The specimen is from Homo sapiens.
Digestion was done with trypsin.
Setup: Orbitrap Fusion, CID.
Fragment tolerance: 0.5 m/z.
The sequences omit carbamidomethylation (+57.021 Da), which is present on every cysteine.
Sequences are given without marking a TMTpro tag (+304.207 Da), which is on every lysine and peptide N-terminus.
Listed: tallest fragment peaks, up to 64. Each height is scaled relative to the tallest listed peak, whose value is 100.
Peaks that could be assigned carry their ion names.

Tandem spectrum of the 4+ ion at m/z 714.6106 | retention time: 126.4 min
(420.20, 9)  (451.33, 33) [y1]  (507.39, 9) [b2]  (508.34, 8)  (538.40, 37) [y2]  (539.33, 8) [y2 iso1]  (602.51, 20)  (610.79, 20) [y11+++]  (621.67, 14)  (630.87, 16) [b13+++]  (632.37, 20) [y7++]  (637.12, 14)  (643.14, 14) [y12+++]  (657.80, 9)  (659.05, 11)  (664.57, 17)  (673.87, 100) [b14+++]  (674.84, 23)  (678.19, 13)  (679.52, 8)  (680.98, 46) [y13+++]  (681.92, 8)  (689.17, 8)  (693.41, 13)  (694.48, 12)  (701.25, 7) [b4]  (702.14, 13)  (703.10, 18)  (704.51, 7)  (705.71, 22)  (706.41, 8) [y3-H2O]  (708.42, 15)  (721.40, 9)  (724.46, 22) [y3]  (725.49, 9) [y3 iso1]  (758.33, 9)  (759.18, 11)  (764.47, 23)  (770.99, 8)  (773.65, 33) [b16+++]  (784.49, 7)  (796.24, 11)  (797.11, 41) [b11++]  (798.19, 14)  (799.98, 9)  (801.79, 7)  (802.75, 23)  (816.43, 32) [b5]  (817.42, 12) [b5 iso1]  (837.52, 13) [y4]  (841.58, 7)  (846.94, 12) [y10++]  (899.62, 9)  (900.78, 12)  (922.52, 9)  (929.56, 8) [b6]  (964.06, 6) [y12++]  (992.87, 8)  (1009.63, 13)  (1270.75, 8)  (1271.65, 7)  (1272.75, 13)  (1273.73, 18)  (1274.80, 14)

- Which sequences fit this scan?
  MAPPDLPHWQDCHELWSK
Probability correct: 99%